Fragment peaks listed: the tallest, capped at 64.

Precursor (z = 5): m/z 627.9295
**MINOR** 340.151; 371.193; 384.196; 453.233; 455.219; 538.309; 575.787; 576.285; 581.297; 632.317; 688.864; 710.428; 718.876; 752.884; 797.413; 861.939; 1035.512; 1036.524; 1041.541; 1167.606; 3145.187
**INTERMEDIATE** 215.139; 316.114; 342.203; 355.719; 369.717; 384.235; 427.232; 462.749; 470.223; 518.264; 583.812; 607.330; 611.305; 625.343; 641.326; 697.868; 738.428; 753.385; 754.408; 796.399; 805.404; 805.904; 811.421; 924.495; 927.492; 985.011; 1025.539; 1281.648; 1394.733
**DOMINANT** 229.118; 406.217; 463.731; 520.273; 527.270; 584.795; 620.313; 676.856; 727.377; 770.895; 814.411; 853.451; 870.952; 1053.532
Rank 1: unidentified
Precursor neutral mass: 3134.611 Da

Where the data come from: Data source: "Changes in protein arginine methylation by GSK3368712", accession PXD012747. The sample was prepared from Homo sapiens. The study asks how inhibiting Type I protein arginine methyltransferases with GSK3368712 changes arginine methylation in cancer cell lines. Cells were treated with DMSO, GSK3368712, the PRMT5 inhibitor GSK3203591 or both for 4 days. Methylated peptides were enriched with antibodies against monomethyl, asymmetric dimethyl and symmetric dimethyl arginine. Digestion: trypsin. Fragmentation was carried out by HCD.